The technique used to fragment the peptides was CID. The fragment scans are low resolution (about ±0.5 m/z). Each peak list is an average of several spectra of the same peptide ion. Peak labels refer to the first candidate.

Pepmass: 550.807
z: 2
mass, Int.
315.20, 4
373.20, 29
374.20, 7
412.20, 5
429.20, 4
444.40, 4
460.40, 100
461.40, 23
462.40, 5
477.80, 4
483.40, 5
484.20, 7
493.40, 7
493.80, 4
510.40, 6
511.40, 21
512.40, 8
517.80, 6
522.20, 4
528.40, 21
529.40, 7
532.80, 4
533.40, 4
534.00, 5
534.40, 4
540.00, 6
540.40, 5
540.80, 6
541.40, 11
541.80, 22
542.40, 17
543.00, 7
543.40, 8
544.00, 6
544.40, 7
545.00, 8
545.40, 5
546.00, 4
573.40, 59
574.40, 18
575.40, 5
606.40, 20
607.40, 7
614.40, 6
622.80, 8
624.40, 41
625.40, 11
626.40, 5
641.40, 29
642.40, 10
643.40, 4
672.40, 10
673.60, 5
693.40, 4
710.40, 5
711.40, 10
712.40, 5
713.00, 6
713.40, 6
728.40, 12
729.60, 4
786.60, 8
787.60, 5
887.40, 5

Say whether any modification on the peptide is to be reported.
Modifications to report: none.

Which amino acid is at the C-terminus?
Residue: arginine (R).

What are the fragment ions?
373.20 y_3
460.40 y_4
573.40 y_5
672.40 y_6
786.60 y_7
315.20 b_4
429.20 b_5
528.40 b_6
641.40 b_7
728.40 b_8
412.20 b_5-NH3
510.40 b_6-H2O
511.40 b_6-NH3
624.40 b_7-NH3
710.40 b_8-H2O
711.40 b_8-NH3
541.80 parent-H2O++
374.20 y_3 M+1
461.40 y_4 M+1
512.40 b_6-NH3 M+1
529.40 b_6 M+1
574.40 y_5 M+1
625.40 b_7-NH3 M+1
642.40 b_7 M+1
673.60 y_6 M+1
712.40 b_8-NH3 M+1
729.60 b_8 M+1
787.60 y_7 M+1

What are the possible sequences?
GGVTNVLSPTR
Reliability: confident, 99%

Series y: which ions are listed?
y3, y4, y5, y6 and y7.